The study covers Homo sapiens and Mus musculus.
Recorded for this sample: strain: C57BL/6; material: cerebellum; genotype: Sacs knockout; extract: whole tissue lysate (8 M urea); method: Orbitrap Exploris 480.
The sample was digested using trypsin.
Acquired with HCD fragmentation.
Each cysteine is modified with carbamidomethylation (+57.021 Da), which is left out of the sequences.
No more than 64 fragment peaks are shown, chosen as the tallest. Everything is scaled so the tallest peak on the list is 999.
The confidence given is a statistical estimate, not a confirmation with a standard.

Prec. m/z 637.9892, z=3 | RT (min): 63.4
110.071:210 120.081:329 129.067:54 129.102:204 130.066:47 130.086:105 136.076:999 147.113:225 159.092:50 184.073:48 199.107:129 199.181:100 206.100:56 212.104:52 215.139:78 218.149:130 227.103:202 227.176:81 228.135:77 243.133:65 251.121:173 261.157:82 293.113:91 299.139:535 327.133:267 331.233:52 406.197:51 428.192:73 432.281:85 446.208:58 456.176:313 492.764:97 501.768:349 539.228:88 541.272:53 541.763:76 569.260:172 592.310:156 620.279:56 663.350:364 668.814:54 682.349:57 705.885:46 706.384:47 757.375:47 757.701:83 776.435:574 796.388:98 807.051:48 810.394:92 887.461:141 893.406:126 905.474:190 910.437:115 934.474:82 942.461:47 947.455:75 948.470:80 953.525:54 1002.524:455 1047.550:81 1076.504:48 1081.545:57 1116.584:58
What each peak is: 136.076 -> imm. Y, 776.435 -> y7, 299.139 -> a2, 1002.524 -> y9, 663.350 -> y6, 501.768 -> y9++, 456.176 -> b3, 327.133 -> b2, 147.113 -> y1, 129.102 -> y1-H2O, 227.103 -> PE internal, 905.474 -> y8, 569.260 -> b4, 592.310 -> y5, 887.461 -> y8-H2O, 218.149 -> y2, 199.107 -> PE-CO internal, 893.406 -> b7-NH3, 910.437 -> b7, 130.086 -> y1-NH3, 199.181 -> IL-CO internal, 796.388 -> b6, 492.764 -> y9-H2O++, 293.113 -> YE internal, 432.281 -> y4, 227.176 -> IL internal, 215.139 -> TL internal, 228.135 -> LN internal, 243.133 -> EI internal, 446.208 -> LACT internal, 682.349 -> b5, 331.233 -> y3, 212.104 -> NP internal, 406.197 -> YEI internal
Assignment: YYEILNNPELACTLAK
Certainty: 99%
Not ruled out: n/a
Mods: only the fixed ones; Chemical formula: C86H134N20O27S; Error: +0.5 ppm; Explained intensity: 74%; Backbone bonds with an ion: 14 of 15; Neutral mass: 1910.946 Da; Peptide ends: one end was not made by the enzyme; Order not fixed by the main ion series: none